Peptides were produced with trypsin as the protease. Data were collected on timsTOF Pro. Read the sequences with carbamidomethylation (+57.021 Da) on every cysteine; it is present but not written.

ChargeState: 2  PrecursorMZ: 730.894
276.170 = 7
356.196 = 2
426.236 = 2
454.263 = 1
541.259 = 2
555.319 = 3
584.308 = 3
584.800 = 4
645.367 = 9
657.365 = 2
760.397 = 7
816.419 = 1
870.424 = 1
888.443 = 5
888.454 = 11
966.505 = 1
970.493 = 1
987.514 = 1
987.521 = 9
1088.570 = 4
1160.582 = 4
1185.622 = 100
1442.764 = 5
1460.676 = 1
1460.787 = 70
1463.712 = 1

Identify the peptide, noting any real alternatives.
FKPTVQDGNSVLR
How sure: 0.99

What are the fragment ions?
276.170 -> b2 | 356.196 -> b3-NH3 | 426.236 -> internal PTVQ | 541.259 -> internal PTVQD | 584.308 -> y11-H2O++ | 584.800 -> y11-NH3++ | 645.367 -> y6 | 657.365 -> y12++ | 760.397 -> y7 | 816.419 -> b7 | 888.454 -> y8 | 970.493 -> y9-NH3 | 987.521 -> y9 | 1088.570 -> y10 | 1185.622 -> y11 | 1460.787 -> parent

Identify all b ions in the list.
b2 and b7.